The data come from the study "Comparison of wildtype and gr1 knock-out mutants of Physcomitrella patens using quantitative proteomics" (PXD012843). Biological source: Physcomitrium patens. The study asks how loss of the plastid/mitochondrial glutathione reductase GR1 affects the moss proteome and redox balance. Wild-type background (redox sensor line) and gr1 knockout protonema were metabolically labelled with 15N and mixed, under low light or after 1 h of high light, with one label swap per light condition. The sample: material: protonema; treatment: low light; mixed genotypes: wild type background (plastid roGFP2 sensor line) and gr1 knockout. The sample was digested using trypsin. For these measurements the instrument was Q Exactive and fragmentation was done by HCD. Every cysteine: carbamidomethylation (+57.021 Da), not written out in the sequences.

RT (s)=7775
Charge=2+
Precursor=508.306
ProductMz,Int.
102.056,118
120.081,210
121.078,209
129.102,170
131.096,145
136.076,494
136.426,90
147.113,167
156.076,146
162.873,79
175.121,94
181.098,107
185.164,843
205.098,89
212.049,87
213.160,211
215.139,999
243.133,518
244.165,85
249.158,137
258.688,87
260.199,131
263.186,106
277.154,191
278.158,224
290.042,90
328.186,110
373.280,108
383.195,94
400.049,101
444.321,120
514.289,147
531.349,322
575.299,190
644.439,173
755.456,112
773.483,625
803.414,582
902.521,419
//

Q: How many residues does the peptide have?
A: 9 residues in total.

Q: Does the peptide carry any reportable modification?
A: No modification to report.

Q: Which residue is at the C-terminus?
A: K = lysine.

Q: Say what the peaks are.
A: 147.113 is y1 | 260.199 is y2 | 373.280 is y3 | 444.321 is y4 | 531.349 is y5 | 644.439 is y6 | 773.483 is y7 | 902.521 is y8 | 243.133 is b2 | 129.102 is y1-H2O | 755.456 is y7-H2O | 215.139 is a2 | 102.056 is immonium E

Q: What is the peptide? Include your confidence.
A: IEEISALIK
Chance of being right: 99%

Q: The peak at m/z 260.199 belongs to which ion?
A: m/z 260.199: y2, the last 2 residues (IK), charge 1+.

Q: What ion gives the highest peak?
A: m/z 215.139 is a2: the first 2 residues (IE), charge 1+, minus CO.

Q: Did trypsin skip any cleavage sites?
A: There are none.